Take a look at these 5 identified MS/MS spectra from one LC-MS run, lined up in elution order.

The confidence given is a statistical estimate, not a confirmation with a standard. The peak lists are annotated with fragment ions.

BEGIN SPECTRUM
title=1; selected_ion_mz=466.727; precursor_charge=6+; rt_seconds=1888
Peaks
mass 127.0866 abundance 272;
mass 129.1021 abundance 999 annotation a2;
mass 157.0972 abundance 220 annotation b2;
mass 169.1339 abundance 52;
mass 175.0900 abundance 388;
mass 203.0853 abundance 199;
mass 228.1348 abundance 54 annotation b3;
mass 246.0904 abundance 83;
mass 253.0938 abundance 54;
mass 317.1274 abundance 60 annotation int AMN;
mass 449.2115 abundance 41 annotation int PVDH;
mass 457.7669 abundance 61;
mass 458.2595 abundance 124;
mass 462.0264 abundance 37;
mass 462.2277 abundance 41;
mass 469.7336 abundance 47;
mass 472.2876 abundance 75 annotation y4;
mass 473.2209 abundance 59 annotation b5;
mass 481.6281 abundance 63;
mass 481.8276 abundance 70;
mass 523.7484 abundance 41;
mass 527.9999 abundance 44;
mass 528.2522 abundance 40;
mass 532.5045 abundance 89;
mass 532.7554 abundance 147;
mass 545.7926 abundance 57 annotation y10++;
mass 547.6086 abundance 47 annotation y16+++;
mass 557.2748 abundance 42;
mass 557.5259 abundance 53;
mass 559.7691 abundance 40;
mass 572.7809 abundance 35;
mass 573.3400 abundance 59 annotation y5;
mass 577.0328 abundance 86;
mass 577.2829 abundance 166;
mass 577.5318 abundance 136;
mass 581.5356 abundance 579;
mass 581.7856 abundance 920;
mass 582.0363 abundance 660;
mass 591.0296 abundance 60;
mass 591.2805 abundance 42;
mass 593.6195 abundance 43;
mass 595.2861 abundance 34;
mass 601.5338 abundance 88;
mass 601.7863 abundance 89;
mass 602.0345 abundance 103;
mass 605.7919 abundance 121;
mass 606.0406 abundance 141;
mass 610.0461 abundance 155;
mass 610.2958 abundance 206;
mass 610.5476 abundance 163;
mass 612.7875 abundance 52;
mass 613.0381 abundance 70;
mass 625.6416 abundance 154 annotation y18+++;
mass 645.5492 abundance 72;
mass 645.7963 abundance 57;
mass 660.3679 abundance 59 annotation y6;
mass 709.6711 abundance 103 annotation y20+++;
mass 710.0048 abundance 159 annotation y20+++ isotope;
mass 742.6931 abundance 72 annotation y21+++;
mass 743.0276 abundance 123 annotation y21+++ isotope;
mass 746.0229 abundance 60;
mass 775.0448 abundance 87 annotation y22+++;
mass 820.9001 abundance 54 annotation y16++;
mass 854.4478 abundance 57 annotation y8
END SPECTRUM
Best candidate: GVAMNPVDHPHGGGNHQHVGHSTTVPR
Conf.: 90%
Monoisotopic mass: 2794.3219 Da
Matched intensity: 29%
Order not fixed by the main ion series: G1-V2, M4-N5, D8-H9, P10-H11, G12-Q17, H18-V19, G20-H21, T24-R27

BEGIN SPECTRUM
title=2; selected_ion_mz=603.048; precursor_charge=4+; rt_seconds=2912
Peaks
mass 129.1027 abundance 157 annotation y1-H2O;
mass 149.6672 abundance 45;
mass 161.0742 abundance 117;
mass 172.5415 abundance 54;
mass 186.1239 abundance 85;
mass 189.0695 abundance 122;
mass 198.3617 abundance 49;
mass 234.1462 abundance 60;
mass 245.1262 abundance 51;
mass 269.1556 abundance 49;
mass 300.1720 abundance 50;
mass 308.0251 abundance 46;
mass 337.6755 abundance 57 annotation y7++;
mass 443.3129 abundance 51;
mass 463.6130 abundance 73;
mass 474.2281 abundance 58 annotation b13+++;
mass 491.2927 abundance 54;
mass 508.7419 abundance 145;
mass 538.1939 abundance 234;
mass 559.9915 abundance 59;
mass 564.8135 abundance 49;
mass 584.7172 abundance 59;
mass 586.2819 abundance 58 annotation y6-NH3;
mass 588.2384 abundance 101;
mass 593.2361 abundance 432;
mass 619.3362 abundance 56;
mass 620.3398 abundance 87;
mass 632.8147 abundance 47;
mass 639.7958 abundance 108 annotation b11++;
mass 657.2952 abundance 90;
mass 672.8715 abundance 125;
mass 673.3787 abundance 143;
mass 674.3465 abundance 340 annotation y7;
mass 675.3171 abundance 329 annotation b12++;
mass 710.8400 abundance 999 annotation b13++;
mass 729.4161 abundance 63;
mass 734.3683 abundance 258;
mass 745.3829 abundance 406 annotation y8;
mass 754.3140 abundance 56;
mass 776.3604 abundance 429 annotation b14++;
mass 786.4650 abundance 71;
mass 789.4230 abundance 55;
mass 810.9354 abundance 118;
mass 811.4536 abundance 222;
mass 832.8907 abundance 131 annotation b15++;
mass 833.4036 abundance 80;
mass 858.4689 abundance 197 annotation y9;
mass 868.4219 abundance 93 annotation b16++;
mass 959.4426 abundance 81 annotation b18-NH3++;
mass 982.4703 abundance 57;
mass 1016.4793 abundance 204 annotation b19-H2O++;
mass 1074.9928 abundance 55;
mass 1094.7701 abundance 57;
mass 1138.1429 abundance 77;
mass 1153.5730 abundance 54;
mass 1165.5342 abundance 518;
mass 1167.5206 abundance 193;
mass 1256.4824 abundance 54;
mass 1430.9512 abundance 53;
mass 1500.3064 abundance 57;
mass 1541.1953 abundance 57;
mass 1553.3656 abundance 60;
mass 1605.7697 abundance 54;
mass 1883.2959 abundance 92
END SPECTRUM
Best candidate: VKTDRDESSPYAAMLAAQDAAAK
Conf.: 90%
Monoisotopic mass: 2408.1642 Da
Matched intensity: 43%
Order not fixed by the main ion series: V1-Y11, A17-K23

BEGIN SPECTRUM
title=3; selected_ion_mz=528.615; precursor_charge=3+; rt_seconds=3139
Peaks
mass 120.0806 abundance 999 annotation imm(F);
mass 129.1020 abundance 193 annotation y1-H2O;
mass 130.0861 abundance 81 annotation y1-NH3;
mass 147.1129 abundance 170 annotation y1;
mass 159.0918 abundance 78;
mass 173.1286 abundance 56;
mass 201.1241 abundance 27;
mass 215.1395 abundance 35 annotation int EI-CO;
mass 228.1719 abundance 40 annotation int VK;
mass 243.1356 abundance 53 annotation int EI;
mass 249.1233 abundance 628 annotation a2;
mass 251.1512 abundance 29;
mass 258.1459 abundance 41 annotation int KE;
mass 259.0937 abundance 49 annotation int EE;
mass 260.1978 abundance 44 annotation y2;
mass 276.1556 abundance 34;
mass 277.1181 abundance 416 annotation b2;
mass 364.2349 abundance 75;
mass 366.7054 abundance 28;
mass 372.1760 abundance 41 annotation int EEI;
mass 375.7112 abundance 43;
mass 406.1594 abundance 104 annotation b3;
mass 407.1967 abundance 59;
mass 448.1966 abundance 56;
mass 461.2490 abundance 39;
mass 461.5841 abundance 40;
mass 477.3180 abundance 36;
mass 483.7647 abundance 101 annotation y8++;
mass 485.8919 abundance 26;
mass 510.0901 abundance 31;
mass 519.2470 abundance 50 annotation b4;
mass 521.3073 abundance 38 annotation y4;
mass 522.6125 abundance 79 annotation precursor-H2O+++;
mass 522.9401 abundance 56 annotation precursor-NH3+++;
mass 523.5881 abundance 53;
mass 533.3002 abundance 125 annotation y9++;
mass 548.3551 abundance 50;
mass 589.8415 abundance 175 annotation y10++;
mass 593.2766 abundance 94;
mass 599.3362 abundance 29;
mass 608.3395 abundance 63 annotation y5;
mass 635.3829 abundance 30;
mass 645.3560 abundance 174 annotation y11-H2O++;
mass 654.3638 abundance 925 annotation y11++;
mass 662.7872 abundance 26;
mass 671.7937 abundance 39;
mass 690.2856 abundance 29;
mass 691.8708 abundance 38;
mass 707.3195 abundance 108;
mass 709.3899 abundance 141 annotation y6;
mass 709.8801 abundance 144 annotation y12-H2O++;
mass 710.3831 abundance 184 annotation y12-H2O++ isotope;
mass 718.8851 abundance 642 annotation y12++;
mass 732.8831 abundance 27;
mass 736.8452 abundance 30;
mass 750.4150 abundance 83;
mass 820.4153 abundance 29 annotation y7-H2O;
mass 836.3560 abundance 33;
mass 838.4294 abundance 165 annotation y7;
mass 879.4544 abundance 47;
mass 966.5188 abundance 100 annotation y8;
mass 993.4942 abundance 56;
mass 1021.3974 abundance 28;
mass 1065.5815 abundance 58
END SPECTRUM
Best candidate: FEEIVKETSNFIK
Conf.: 99%
Monoisotopic mass: 1582.8243 Da
Matched intensity: 80%
Order not fixed by the main ion series: N10-F11

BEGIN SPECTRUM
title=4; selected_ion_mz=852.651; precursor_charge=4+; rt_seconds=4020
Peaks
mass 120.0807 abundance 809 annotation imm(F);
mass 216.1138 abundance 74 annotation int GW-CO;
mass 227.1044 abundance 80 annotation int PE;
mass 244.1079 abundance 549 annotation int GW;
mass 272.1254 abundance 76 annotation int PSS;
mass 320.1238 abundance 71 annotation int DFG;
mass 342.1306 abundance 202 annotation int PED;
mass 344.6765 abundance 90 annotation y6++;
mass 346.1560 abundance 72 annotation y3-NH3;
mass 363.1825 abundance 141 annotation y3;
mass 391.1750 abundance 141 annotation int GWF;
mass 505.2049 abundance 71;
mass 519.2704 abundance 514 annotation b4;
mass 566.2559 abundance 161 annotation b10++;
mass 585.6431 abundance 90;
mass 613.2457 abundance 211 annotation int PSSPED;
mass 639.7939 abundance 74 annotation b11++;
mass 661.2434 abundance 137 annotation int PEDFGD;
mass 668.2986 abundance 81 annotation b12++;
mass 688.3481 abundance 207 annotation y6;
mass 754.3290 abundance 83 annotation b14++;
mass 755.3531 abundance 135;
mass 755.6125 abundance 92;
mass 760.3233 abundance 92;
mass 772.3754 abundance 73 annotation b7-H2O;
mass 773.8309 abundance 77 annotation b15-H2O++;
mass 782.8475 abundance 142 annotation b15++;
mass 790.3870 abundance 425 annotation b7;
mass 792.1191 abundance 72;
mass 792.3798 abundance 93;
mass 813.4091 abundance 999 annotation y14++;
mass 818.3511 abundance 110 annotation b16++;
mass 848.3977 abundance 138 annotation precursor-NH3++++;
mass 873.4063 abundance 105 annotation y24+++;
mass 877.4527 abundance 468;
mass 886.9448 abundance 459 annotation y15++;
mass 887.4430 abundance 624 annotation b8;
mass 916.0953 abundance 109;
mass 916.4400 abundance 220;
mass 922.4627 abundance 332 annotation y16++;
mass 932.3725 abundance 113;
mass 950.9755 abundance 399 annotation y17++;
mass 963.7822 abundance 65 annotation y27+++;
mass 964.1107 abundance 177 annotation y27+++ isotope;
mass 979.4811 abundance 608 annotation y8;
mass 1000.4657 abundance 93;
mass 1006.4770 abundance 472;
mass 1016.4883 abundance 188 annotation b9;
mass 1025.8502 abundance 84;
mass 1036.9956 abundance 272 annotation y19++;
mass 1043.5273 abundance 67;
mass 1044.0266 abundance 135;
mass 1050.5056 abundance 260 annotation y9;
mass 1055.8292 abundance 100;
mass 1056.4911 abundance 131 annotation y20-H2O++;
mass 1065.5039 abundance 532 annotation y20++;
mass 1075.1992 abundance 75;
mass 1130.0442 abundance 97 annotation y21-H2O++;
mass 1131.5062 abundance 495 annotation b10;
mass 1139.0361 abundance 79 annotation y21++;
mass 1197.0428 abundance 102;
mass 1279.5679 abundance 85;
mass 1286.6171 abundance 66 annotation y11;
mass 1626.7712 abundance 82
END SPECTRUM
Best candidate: KGWFPSSPEDFGDGGAFPEIHVAQYPLDMGR
Conf.: 99%
Monoisotopic mass: 3406.5717 Da
Matched intensity: 79%
Order not fixed by the main ion series: K1-F4, P5-S7, D13-G14, P18-I20, H21-V22, Q24-Y25, P26-D28, M29-R31

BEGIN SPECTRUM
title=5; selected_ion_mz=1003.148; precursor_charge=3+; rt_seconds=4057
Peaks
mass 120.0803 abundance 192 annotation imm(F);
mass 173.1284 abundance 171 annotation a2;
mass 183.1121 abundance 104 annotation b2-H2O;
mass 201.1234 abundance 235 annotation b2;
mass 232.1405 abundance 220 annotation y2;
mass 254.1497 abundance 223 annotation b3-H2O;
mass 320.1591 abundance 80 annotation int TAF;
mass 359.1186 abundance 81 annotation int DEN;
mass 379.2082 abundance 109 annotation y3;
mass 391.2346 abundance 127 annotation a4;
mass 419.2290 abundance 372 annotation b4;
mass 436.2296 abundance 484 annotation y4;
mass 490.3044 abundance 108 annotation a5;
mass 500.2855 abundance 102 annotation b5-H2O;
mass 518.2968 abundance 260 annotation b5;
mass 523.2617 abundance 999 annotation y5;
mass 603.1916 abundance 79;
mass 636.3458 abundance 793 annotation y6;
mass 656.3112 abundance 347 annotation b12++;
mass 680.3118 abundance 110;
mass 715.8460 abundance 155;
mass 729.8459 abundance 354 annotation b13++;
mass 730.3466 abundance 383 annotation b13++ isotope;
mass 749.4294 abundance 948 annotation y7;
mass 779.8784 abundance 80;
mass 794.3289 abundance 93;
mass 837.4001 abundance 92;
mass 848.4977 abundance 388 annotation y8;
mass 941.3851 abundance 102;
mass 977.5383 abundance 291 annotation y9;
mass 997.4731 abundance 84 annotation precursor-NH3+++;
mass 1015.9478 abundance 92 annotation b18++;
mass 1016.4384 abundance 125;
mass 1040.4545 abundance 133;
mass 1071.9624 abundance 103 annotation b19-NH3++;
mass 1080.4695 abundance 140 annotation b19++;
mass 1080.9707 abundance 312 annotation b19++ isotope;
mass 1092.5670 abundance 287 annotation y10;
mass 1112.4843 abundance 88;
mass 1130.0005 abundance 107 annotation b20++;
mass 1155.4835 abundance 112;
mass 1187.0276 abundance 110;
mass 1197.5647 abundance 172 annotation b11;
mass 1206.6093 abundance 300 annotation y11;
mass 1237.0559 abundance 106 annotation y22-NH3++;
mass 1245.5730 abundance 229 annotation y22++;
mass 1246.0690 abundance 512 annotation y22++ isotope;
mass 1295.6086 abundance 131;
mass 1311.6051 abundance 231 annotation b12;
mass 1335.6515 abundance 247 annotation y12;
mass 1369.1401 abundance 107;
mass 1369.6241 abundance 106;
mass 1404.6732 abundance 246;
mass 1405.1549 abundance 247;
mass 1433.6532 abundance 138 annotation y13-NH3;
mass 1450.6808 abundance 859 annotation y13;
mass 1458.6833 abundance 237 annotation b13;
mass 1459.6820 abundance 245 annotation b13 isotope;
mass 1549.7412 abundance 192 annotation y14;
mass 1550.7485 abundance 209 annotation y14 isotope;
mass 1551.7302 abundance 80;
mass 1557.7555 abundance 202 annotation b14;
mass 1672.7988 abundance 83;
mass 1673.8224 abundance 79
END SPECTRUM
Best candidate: VTAFVPHDGC[+57.0215]LNFVDENDEVLLSGFGR
Conf.: 99%
Monoisotopic mass: 3006.4182 Da
Matched intensity: 84%
Order not fixed by the main ion series: V1-T2, A3-F4, P6-L11, G26-R27

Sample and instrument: Organism(s): Schizosaccharomyces pombe. The study asks which proteins associate with the essential fission yeast G-patch protein Cwf28, to place it within the spliceosome. Native Cwf28-containing complexes were isolated by tandem affinity purification from a TAP-tagged strain and identified by LC-MS/MS. Two biological replicates were each measured in technical duplicate, with no control pulldown. Experimental condition: strain: h- cwf28-TAP::KanMX4; genotype: Cwf28 C-terminally TAP-tagged; material: tandem affinity purification eluate from cells; treatment: bait: Cwf28-TAP; medium: YE + 5S, 32 °C; extract: tandem affinity purification, tryptic digest. The proteins had been digested by trypsin. Precursors were fragmented using HCD; instrument: LTQ Orbitrap Elite.